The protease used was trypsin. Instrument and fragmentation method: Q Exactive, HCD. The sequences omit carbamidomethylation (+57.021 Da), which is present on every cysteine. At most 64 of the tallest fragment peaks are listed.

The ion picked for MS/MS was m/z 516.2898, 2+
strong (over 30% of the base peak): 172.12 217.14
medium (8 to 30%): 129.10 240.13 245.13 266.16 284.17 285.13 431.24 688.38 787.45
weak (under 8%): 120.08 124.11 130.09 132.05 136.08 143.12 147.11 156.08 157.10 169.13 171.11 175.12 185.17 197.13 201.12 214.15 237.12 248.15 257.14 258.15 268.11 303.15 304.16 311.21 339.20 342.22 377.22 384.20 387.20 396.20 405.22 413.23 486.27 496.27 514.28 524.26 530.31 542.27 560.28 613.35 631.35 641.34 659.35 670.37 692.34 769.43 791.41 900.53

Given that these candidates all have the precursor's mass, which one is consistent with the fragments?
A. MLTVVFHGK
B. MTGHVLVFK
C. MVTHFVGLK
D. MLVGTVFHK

Candidate D: MLVGTVFHK.

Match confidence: secure, 99%
Fragment annotation: a2 217.14 | y2 284.17 | b2 245.13 | int. FH 285.13 | y2-H2O 266.16 | y6 688.38 | y3 431.24 | y7 787.45 | y1-H2O 129.10 | int. VGT-H2O 240.13 | int. VGT 258.15 | y1 147.11 | int. FH-CO 257.14 | immonium F 120.08 | y5-H2O 613.35 | y6-H2O 670.37 | y7-H2O 769.43 | y4 530.31 | int. VFH 384.20 | y8 900.53 | y1-NH3 130.09 | int. TV 201.12 | int. VG 157.10 | int. GTVF 405.22 | y5 631.35 | y3-H2O 413.23